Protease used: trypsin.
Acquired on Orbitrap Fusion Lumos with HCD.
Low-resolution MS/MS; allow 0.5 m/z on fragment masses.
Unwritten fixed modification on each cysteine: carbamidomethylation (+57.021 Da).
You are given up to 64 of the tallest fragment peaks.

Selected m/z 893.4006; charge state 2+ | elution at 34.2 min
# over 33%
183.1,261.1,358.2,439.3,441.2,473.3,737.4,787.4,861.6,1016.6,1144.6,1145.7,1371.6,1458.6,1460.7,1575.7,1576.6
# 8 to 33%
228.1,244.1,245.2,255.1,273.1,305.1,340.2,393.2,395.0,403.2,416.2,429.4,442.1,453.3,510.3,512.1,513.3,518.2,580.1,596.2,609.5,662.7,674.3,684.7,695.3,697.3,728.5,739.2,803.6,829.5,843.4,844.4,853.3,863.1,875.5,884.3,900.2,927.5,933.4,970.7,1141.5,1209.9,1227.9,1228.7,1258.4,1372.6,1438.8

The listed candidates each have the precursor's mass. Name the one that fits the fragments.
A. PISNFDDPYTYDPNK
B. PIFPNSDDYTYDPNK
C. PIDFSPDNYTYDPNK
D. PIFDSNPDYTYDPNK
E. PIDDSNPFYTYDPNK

E. The matched b and y ions number 8 for A, 7 for B, 7 for C, 7 for D and 11 for E.

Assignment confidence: 0.99
Peaks accounted for: 183.1 -> a2; 244.1 -> y2-NH3; 261.1 -> y2; 340.2 -> y3-H2O; 358.2 -> y3; 441.2 -> b4; 442.1 -> b4 isotope; 473.3 -> y4; 737.4 -> y6; 739.2 -> b7; 884.3 -> prec-H2O 2+; 1144.6 -> y9; 1145.7 -> y9 isotope; 1258.4 -> y10; 1460.7 -> y12; 1575.7 -> y13; 1576.6 -> y13 isotope